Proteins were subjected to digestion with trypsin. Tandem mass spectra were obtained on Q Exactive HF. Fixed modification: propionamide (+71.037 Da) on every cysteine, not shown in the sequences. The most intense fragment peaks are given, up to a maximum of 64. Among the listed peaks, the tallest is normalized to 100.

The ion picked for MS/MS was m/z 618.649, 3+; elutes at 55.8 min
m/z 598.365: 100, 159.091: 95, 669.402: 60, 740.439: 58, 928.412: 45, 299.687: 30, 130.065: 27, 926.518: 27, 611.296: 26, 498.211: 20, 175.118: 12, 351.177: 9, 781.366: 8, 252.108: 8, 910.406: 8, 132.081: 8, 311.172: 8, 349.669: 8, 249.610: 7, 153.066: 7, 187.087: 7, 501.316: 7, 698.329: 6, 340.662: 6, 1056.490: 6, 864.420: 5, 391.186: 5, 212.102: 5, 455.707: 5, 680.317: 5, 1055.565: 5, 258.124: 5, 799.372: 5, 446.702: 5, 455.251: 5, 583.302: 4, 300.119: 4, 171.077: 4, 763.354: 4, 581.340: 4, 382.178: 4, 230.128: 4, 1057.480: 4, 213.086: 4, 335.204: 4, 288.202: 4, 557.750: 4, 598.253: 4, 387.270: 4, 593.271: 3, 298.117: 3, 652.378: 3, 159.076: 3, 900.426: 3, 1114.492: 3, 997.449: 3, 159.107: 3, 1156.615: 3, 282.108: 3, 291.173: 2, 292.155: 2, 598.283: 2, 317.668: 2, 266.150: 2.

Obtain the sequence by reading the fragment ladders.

The neutral mass of the precursor (m/z 618.649, 3+) is 1852.925 Da.

Reading the y ions from the C-terminus, with water plus a proton (19.018) as the start:
y1 175.118: +156.100 = R
y2 288.202: +113.084 = L/I
y3 387.270: +99.068 = V
y4 501.316: +114.046 = N
y5 598.365: +97.049 = P
y6 669.402: +71.037 = A
y7 740.439: +71.037 = A
y8 926.518: +186.079 = W
y9 1055.565: +129.047 = E
y10 1156.615: +101.050 = T
From the last y ion to the whole peptide (MH+): 697.32 = a gap of unknown composition

We read the b series from the N-terminus, starting from a proton (1.007):
b2 252.108: +251.101 = tentatively H + N, order unknown
b3 351.177: +99.069 = V
b4 498.211: +147.034 = M(+15.99)
b5 611.296: +113.085 = L/I
b6 698.329: +87.033 = S
b7 799.372: +101.043 = T
b8 928.412: +129.040 = E
b9 1114.492: +186.080 = W

Result: <251.101>VM[Oxidation]LSTEWAAPNVLR, incomplete where a mass is shown. Any L could be I.

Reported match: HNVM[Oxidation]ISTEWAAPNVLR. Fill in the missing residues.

251.101 = HN (calculated 251.102)
Peptide mass: 1852.925 Da (calculated).

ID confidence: confident, 99%
Peaks accounted for: 159.09 [imm W], 175.12 [y1], 212.10 [int. PN], 230.13 [int. WA-CO], 249.61 [b4^2], 252.11 [b2], 258.12 [int. WA], 288.20 [y2], 291.17 [y5-NH3^2], 299.69 [y5^2], 311.17 [int. PNV], 335.20 [y6^2], 340.66 [b6-H2O^2], 349.67 [b6^2], 351.18 [b3], 387.27 [y3], 391.19 [b7-H2O^2], 455.25 [y8-NH3^2], 455.71 [b8-H2O^2], 498.21 [b4], 501.32 [y4], 557.75 [b9^2], 581.34 [y5-NH3], 583.30 [a5], 593.27 [b10^2], 598.37 [y5], 611.30 [b5], 652.38 [y6-NH3], 669.40 [y6], 680.32 [b6-H2O], 698.33 [b6], 740.44 [y7], 781.37 [b7-H2O], 799.37 [b7], 864.42 [b8-CH4SO], 900.43 [a8], 910.41 [b8-H2O], 926.52 [y8], 928.41 [b8], 1055.57 [y9], 1114.49 [b9], 1156.62 [y10]